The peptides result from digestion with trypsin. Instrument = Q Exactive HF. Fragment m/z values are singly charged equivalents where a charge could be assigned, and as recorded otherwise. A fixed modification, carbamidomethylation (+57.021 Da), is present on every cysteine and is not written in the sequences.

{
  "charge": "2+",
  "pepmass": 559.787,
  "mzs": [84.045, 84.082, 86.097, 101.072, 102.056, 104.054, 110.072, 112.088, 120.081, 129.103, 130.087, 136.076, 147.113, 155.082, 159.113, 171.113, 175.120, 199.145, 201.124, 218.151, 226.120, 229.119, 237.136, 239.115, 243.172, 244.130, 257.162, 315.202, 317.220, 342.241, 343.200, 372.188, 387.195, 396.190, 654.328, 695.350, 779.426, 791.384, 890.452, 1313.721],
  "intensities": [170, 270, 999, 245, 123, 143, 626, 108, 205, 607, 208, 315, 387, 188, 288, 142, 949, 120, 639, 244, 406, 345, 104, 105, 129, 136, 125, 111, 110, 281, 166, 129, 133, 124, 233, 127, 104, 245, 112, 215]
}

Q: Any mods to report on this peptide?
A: No modification to report.

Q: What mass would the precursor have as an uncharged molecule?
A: The neutral mass is 1117.559 Da, from (m/z − 1.00728) × 2.

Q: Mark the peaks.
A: {"147.113": "y1 +K", "654.328": "y5", "791.384": "y6 +H", "396.190": "y6^2+", "890.452": "y7 +V", "229.119": "b2 +DI", "129.103": "y1-H2O", "130.087": "y1-NH3", "257.162": "y2-H2O", "387.195": "y6-H2O^2+", "695.350": "b6-H2O", "201.124": "a2", "237.136": "internal-VH", "239.115": "internal-HT", "84.045": "immonium Q-NH3", "84.082": "immonium K-NH3", "86.097": "immonium L/I", "101.072": "immonium Q", "104.054": "immonium M", "110.072": "immonium H", "120.081": "immonium F"}

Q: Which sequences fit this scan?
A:
1) DIVHTFMQK	firm, 99%

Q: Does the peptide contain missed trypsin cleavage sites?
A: None present.

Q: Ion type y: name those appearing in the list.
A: y1, y5, y6 and y7.

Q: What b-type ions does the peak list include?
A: b2.

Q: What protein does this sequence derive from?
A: Formate acetyltransferase (pflB, A0ABY3ZH54), residues 591 to 599.